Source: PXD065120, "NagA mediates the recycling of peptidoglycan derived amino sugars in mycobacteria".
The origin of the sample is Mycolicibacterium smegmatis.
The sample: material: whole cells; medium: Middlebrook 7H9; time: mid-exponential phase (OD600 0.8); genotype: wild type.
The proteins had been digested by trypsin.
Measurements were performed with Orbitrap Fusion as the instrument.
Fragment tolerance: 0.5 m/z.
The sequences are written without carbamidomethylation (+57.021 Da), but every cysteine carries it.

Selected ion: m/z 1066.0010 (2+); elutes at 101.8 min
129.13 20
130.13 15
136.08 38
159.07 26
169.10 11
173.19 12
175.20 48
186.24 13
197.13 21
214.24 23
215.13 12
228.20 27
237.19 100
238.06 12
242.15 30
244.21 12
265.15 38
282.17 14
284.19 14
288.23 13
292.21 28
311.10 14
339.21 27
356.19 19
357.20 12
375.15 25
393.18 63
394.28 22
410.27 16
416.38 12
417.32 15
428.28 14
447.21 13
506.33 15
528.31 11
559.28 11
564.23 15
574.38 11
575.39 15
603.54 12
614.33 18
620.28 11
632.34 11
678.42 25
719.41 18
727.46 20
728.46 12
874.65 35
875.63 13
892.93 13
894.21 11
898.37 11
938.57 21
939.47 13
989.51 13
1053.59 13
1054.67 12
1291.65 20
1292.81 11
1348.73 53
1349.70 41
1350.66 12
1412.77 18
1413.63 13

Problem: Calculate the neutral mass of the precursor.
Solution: The m/z less the proton mass (1.00728), all multiplied by 2, is 2129.987 Da.

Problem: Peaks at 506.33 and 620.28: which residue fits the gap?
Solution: The two peaks differ by 113.95; this matches asparagine (N), residue mass 114.04.

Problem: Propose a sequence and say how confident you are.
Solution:
  TYQLNVGGNMDFLNM[+15.9949]LER	99%

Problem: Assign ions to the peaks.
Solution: {"237.19": "a2", "393.18": "b3", "175.20": "y1", "265.15": "b2", "136.08": "immonium Y", "375.15": "b3-H2O", "678.42": "y5", "394.28": "b3 13C", "938.57": "y7", "1412.77": "y12", "719.41": "b6", "417.32": "y3", "506.33": "b4", "564.23": "y4", "939.47": "y7 13C", "1413.63": "y12 13C", "1053.59": "y8", "620.28": "b5"}

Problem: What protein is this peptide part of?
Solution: Inositol-3-phosphate synthase (ino1, A0R7G6), residues 217 to 234.

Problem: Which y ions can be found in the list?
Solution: y1, y3, y4, y5, y7, y8 and y12.

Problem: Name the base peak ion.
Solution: The peak at m/z 237.19 is assigned to a2, which represents the first 2 residues (TY), charge 1+, minus CO.

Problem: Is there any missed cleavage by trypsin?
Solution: No.